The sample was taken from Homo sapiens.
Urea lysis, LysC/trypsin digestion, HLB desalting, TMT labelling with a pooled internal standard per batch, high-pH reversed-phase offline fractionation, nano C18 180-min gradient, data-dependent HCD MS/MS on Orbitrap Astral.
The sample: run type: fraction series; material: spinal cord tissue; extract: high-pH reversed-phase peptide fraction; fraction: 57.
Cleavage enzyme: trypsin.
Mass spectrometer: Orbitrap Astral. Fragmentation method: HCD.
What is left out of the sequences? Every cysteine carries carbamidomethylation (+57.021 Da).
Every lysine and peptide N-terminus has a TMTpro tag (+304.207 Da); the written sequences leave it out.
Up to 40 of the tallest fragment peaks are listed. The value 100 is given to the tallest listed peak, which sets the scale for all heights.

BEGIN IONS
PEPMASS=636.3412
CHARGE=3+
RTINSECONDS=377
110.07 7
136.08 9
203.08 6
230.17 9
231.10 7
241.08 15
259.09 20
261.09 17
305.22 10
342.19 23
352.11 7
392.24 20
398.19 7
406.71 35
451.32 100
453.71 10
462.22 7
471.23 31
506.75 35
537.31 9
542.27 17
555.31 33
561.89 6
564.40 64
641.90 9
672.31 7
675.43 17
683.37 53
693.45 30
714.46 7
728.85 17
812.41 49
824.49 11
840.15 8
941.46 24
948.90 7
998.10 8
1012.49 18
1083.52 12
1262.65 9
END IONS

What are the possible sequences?
SYQEEAAMELK, probability 99%

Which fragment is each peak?
y1 = 451.32 | y2 = 564.40 | y3 = 693.45 | y4 = 824.49 | b1 = 392.24 | b2 = 555.31 | b3 = 683.37 | b4 = 812.41 | b5 = 941.46 | b6 = 1012.49 | b7 = 1083.52 | y3-H2O = 675.43 | b2-H2O = 537.31 | int(AM) = 203.08 | int(EE-CO) = 231.10 | int(EE-H2O) = 241.08 | int(EE) = 259.09 | int(ME) = 261.09 | Imm-Y = 136.08

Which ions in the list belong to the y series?
y1, y2, y3 and y4.

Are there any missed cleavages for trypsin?
No missed sites.